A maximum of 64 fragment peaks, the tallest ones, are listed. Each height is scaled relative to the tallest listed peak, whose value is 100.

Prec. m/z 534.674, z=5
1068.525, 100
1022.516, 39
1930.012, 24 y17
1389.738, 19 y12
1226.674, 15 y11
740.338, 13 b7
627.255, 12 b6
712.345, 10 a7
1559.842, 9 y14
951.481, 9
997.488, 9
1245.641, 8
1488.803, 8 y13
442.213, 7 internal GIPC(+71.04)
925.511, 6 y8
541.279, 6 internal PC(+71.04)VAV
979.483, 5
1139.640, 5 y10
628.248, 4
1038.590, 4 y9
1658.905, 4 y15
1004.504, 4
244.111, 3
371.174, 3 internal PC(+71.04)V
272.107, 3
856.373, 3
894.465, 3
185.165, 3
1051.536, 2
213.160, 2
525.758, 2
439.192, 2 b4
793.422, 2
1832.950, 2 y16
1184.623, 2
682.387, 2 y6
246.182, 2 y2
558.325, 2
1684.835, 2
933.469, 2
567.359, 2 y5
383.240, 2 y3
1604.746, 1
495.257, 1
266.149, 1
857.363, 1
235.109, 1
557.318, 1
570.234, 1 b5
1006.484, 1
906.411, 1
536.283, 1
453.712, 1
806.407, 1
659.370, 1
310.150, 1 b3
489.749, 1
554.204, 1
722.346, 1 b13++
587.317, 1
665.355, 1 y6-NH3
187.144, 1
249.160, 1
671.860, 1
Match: TAHEMGIPC(+71.04)VAVYSTIDKDALHVK (fairly high, 90%)
Formula: C117H189N31O36S2 | Intensity explained: 41% | Bond coverage: 18 of 23 | Measured neutral mass: 2668.334 Da

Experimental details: Sample from Arabidopsis thaliana. Conditions of this sample: strain: Col-0; material: root; treatment: biotin 150 µM, 1 h; extract: streptavidin pull-down of biotinylated proteins. Protease used: trypsin. Spectra from Q Exactive HF. These are deconvoluted peaks, so an ion of higher charge, the precursor included, can appear at its 1+ m/z.